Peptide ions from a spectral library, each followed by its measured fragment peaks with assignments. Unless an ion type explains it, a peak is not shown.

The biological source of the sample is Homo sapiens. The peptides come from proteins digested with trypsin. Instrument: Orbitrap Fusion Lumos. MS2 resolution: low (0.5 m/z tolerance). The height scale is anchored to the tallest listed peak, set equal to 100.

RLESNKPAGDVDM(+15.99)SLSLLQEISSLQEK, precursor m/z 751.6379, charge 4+
m/z 691.2: 100 "y6"
m/z 933.2: 82 "y8"
m/z 758.9: 73 "b14++"
m/z 641.6: 64 "b12++"
m/z 728.1: 52 "b6"
m/z 1061.2: 43 "y9"
m/z 859.3: 40 "b16++"
m/z 934.3: 40 "y8 isotope"
m/z 604.1: 38 "y5"
m/z 692.1: 37 "y6 isotope"
m/z 815.4: 33 "b15++"
m/z 804.3: 30 "y7"
m/z 398.9: 30 "b3"
m/z 371.2: 30 "a3"
m/z 485.9: 30 "b4"
m/z 517.3: 28 "y4"
Probability correct: 99%

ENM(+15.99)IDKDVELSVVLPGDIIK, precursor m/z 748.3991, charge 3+
m/z 869.3: 100 "b16-H2O++"
m/z 642.3: 90 "y6"
m/z 187.0: 47 "y3++"
m/z 755.3: 42 "y7"
m/z 643.2: 38 "y6 isotope"
m/z 854.2: 30 "y8"
m/z 373.1: 30 "y3"
m/z 355.1: 27 "y3-H2O"
m/z 862.2: 26 "b7"
m/z 602.3: 23 "b10++"
m/z 953.4: 21 "y9"
m/z 756.2: 19 "y7 isotope"
m/z 225.9: 15 "b2-H2O"
Probability correct: 98%